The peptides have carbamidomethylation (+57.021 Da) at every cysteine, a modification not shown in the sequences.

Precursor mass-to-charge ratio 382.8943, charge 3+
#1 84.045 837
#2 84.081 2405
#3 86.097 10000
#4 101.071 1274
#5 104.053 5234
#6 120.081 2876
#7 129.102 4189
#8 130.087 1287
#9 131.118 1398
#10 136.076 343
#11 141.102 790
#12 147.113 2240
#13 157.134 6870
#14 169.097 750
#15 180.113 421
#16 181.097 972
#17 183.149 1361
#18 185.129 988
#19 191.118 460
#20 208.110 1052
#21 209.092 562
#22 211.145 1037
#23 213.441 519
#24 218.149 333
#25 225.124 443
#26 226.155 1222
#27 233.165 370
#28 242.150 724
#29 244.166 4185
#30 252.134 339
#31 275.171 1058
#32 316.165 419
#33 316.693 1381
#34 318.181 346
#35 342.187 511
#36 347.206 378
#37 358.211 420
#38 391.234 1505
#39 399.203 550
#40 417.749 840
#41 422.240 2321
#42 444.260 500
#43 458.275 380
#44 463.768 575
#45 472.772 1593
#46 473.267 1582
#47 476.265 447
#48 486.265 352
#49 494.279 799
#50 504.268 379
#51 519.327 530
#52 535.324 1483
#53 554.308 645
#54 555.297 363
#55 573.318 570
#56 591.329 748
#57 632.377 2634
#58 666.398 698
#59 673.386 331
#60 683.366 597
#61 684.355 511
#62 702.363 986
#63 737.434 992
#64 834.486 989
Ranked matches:
- ALQPAFKFPK | very high
Modified residues: none
Chemical formula: C57H87N13O12
Calculated mass: 1145.6597 Da
Precursor mass error: +1.2 ppm
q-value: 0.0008
Source protein: KY-like immunoglobulin-like domain-containing protein (DPMN_098605, A0A9D4LCH7)
Position in protein: 119-128
Species: Dreissena polymorpha
Measured neutral mass: 1145.661 Da
Residues the ladder does not order: A1-L2
Assignments: 86.097: immonium L/I | 157.134: a2 | 129.102: y1-H2O | 244.166: y2 | 120.081: immonium F | 84.081: immonium K-NH3 | 147.113: y1 | 473.267: y8-NH3(2+) | 391.234: y3 | 130.087: y1-NH3 | 101.071: immonium Q | 226.155: y2-H2O | 737.434: y6 | 834.486: y7 | 185.129: b2 | 417.749: y7(2+) | 84.045: immonium Q-NH3 | 494.279: AFKF internal | 141.102: PA-CO internal | 169.097: PA internal | 591.329: PAFKF internal | 242.150: LQ internal | 666.398: y5 | 519.327: y4 | 444.260: PAFK internal | 316.165: PAF internal | 347.206: AFK internal

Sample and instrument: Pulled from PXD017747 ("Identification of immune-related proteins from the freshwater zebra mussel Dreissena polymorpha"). Sample source (organism): Dreissena polymorpha. Digestion of the proteins employed trypsin. Instrument of acquisition: Q Exactive HF.